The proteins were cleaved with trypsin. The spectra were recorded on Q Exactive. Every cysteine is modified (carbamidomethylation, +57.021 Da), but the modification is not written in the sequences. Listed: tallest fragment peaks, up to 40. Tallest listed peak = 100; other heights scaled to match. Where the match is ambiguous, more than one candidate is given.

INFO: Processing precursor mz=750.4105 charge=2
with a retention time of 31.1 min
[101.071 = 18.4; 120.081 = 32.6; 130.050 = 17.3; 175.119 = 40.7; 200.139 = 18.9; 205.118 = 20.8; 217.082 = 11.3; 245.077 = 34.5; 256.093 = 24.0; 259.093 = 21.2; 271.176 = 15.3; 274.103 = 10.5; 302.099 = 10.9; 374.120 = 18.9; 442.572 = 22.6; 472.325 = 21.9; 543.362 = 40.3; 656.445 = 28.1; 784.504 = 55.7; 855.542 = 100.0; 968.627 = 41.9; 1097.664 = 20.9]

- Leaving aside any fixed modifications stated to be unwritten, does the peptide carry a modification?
  No, nothing to report.

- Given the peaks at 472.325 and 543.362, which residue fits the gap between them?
  Peak-to-peak difference 71.037; matches alanine (A), residue mass 71.037.

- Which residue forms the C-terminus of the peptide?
  R, that is, arginine.

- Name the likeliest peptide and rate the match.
  * ASDEELAQLAALIR [99%]

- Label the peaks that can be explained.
  y1 +R: 175.119
y4 +ALI: 472.325
y5 +A: 543.362
y6 +L: 656.445
y7 +Q: 784.504
y8 +A: 855.542
y9 +L: 968.627
y10 +E: 1097.664
b3 +ASD: 274.103
y2-NH3: 271.176
b3-H2O: 256.093
internal-DE-CO: 217.082
internal-DE: 245.077
internal-EE: 259.093
internal-DEE: 374.120
Q immonium: 101.071

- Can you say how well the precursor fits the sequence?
  Taking 750.4068 as the calculated m/z, the error equals +4.9 ppm.